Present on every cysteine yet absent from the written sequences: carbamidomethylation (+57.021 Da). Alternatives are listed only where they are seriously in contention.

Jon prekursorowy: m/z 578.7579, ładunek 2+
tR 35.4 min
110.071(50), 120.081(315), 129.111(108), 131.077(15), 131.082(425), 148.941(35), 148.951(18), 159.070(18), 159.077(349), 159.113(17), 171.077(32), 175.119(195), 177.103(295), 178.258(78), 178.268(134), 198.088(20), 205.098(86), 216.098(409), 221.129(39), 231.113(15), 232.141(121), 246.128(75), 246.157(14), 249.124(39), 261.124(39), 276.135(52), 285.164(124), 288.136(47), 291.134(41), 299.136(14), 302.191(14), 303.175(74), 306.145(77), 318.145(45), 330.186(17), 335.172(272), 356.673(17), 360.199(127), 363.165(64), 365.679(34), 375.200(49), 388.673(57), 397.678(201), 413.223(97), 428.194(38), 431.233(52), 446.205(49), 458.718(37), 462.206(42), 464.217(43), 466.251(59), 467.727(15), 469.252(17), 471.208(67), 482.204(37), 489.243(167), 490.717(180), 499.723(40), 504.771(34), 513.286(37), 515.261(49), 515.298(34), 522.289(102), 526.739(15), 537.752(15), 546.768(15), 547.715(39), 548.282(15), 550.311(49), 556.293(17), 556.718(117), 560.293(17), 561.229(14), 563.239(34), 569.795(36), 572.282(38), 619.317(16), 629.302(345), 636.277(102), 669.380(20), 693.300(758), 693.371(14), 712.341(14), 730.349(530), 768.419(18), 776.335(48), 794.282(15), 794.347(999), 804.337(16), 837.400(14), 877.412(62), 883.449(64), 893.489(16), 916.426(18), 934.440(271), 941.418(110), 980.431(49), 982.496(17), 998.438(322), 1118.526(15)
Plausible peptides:
1. SAGFTGM[Oxidation]EQGR, probability 0.99
Modifications: oxidation on M7
Elemental formula: C46H73N15O18S
Calculated monoisotopic mass: 1155.4979 Da
Mass error: +2.9 ppm
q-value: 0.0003
Protein: Myo-inositol catabolism protein (iolE, Q2KAJ0)
Precursor neutral mass: 1155.501 Da
Peak assignments:
- 120.081: imm. F
- 131.082: a(2)
- 159.077: b(2)
- 175.119: y(1)
- 177.103: internal-GF-CO
- 198.088: b(3)-H2O
- 205.098: internal-GF
- 216.098: b(3)
- 221.129: internal-FT-CO
- 231.113: internal-FT-H2O
- 232.141: y(2)
- 249.124: internal-FT
- 276.135: internal-AGF
- 288.136: internal-GFT-H2O
- 306.145: internal-GFT
- 335.172: a(4)
- 360.199: y(3)
- 363.165: b(4)
- 365.679: y(7)-CH4SO++
- 388.673: y(7)-H2O++
- 397.678: y(7)++
- 446.205: b(5)-H2O
- 462.206: y(8)-H2O++
- 464.217: b(5)
- 467.727: y(9)-CH4SO++
- 471.208: y(8)++
- 489.243: y(4)
- 490.717: y(9)-H2O++
- 499.723: y(9)++
- 572.282: y(5)-CH4SO
- 629.302: y(6)-CH4SO
- 636.277: y(5)
- 693.300: y(6)
- 730.349: y(7)-CH4SO
- 776.335: y(7)-H2O
- 794.347: y(7)
- 877.412: y(8)-CH4SO
- 934.440: y(9)-CH4SO
- 941.418: y(8)
- 980.431: y(9)-H2O
- 998.438: y(9)

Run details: This sample is of Rhizobium etli CFN 42 origin. Conditions of this sample: strain: CFN42; material: free-living cells; setting: free-living culture; time: 6 h growth; medium: minimal medium with ammonium chloride and succinate. Protease: trypsin. How were the spectra acquired? On LTQ, using HCD.